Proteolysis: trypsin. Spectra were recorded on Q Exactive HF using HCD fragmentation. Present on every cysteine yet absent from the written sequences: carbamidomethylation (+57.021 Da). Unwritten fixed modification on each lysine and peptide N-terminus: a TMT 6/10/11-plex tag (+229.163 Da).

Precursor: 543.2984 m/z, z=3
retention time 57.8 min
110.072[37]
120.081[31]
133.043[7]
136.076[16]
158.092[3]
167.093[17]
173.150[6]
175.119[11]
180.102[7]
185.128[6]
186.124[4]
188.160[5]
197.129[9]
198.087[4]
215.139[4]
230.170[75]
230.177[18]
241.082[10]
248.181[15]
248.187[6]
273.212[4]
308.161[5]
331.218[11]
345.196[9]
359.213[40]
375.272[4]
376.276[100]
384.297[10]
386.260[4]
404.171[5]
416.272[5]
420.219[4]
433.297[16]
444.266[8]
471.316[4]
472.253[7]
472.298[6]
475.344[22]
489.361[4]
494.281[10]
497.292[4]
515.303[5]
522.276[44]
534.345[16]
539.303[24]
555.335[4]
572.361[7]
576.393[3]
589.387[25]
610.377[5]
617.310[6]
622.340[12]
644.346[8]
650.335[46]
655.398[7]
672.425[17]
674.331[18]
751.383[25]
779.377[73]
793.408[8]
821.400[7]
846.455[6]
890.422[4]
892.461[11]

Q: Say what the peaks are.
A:
* 376.28 = y1
* 475.34 = y2
* 589.39 = y3
* 359.21 = b1
* 522.28 = b2
* 650.34 = b3
* 779.38 = b4
* 892.46 = b5
* 572.36 = y3-NH3
* 672.43 = y4-CH4SO
* 331.22 = a1
* 494.28 = a2
* 622.34 = a3
* 751.38 = a4
* 136.08 = Imm-Y
* 230.17 = tag ion

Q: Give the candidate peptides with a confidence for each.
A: EYQELM(+15.99)NVK
Conf.: 99%

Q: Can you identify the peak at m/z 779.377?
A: Identity of m/z 779.377: b4 - the first 4 residues (EYQE), charge 1+.

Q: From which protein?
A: Keratin, type II cytoskeletal 6A (KRT6A, P02538), residues 447 to 455; it is shared, with other genes numbering 3.

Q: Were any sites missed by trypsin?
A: Count: 0.